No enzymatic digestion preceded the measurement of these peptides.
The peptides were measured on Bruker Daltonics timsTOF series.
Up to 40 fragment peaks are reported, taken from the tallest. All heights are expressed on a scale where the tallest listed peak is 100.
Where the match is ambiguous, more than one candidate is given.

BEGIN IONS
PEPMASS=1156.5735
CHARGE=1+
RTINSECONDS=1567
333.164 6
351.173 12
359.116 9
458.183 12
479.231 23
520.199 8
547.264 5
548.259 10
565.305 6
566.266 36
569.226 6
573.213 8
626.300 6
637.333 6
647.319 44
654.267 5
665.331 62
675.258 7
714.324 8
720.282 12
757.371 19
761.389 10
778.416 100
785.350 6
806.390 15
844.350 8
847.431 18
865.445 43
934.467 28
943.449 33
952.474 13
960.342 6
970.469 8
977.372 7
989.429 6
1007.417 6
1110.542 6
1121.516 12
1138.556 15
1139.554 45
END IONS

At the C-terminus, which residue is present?
Tryptophan (W).

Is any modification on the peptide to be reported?
None.

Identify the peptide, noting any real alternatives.
NVHQSVISSW, probability 99%

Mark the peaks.
b(7)	778.416
b(6)	665.331
b(6)-H2O	647.319
b(8)	865.445
b(5)	566.266
y(8)	943.449
b(9)-H2O	934.467
b(4)	479.231
b(8)-H2O	847.431
parent-H2O	1138.556
y(7)	806.390
b(9)	952.474
b(3)	351.173
b(5)-H2O	548.259
b(7)-NH3	761.389
a(6)	637.333

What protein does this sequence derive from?
Nucleoporin Nup43 (NUP43, Q8NFH3), residues 321 to 330.

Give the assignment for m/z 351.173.
The signal at m/z 351.173 corresponds to b(3), namely the first 3 residues (NVH), charge 1+.